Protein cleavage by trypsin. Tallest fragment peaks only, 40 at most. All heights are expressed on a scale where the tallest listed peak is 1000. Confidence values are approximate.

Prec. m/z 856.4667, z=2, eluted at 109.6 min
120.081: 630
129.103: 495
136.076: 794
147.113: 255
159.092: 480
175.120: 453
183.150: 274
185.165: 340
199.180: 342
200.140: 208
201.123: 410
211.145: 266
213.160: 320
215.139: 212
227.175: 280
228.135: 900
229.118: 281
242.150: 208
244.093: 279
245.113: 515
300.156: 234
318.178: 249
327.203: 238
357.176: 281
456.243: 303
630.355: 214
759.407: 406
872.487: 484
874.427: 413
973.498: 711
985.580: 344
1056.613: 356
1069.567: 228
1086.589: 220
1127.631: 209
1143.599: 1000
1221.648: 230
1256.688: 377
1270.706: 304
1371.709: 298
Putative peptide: LVDQLGIVEEALAEGR
Assignment confidence: 90%
Modified residues: none; Elemental formula: C74H126N20O26; Theoretical neutral mass: 1710.9152 Da; Explained intensity: 31%; Cleavages seen: 7 of 15; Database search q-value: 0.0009; Precursor neutral mass: 1710.919 Da
Matched peaks:
| m/z | ion |
|---|---|
| 175.120 | y1 |
| 185.165 | a2 |
| 213.160 | b2 |
| 357.176 | int DQL |
| 456.243 | b4 |
| 874.427 | y8 |
| 973.498 | y9 |
| 1069.567 | y10-NH3 |
| 1086.589 | y10 |
| 1143.599 | y11 |
| 1256.688 | y12 |
Likely co-fragmented peptide: GGIIDEAALIEALQNGK (2+), giving y1 147.113, b3 228.135, y3 318.178, y6 630.355, y8 872.487, y10 1056.613, y13 1371.709